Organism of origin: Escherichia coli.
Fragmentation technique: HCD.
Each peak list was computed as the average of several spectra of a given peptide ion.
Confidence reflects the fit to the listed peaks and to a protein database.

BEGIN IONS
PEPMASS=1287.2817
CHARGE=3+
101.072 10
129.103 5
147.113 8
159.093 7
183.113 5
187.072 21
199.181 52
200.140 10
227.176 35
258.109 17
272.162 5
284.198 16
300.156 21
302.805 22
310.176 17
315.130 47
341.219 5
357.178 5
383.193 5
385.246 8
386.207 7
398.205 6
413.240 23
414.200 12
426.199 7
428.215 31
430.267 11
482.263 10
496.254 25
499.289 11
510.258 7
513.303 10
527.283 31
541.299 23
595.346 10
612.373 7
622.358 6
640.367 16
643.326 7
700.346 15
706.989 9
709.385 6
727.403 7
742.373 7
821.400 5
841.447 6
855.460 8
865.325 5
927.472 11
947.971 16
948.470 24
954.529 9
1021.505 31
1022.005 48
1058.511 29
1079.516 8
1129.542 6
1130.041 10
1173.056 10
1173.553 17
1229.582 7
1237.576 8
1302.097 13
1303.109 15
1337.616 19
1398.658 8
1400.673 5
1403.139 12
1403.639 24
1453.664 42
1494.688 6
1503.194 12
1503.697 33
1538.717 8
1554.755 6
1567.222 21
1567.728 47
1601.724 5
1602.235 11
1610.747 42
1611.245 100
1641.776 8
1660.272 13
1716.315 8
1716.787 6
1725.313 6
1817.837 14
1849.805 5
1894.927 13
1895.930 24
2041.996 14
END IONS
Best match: ILGEQVSGAVTMAEESTDFPGVSRPQDMGGLGFWYK (confident)
Elemental formula: C171H259N43O55S2; Share of listed intensity explained: 83%; Cleavages seen: 28 of 35; Protein: 1,4-alpha-glucan branching enzyme GlgB (glgB, P07762); Organism: Escherichia coli
Interpreted peaks:
* 1611.245 = y_30^2+ 13C
* 199.181 = a_2
* 1022.005 = y_18^2+ 13C
* 315.130 = int. GEQ
* 1567.728 = y_29^2+ 13C
* 1610.747 = y_30^2+
* 1453.664 = y_26^2+
* 227.176 = b_2
* 1503.697 = y_27^2+ 13C
* 1021.505 = y_18^2+
* 428.215 = int. LGEQ
* 1058.511 = y_9
* 496.254 = y_3
* 948.470 = y_17^2+ 13C
* 1895.930 = y_17 13C
* 1403.639 = y_25^2+ 13C
* 541.299 = b_5
* 413.240 = b_4
* 300.156 = int. LGE
* 1567.222 = y_29^2+
* 187.072 = int. GE
* 1337.616 = y_24^2+
* 310.176 = y_2
* 258.109 = int. EQ
* 1173.553 = y_10
* 947.971 = y_17^2+
* 640.367 = b_6
* 284.198 = b_3
* 700.346 = y_5
* 2041.996 = y_18
* 1660.272 = y_31^2+
* 1894.927 = y_17
* 1302.097 = y_23^2+
* 1403.139 = y_25^2+
* 1503.194 = y_27^2+
* 414.200 = int. GEQV
* 1602.235 = y_30-NH3^2+
* 927.472 = y_8
* 101.072 = imm. Q
* 1130.041 = y_20^2+ 13C
* 1173.056 = y_21^2+
* 513.303 = a_5
* 954.529 = b_10
* 1538.717 = y_28^2+
* 1237.576 = y_22^2+
* 855.460 = b_9
* 385.246 = a_4
* 147.113 = y_1
* 1398.658 = y_12
* 1641.776 = y_14
* 612.373 = a_6
* 159.093 = imm. W
* 643.326 = y_4
* 727.403 = b_7
* 1129.542 = y_20^2+
* 1494.688 = y_27-NH3^2+
* 622.358 = b_6-H2O
* 1554.755 = y_13
* 709.385 = b_7-H2O
* 821.400 = y_14^2+
* 129.103 = y_1-H2O
* 357.178 = int. EQV
* 1601.724 = y_30-H2O^2+
* 272.162 = int. AVT